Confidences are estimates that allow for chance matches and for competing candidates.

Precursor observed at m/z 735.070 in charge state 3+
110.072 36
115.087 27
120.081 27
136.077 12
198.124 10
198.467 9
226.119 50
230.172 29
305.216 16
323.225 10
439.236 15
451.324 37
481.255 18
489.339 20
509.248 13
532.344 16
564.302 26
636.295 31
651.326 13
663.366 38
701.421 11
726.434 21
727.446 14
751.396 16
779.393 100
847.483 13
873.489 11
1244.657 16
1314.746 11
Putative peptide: (+304.21)-SGDSQPQVNLFSSTK(+304.21), probable, 90%
Molecular formula: C83[13C]14H157N21[15N]4O32; Bonds covered: 6 of 14; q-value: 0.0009
Assigned peaks: F immonium = 120.081; whole tag = 305.216; PQVN internal = 439.236; y1 = 451.324; b3 = 564.302; b4 = 651.326; y4 = 726.434; a5 = 751.396; b5 = 779.393; y5 = 873.489

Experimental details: Species sampled: Mus musculus. The sample: material: medial prefrontal cortex. Digestion protease: trypsin. Analysis was carried out on Orbitrap Fusion Lumos.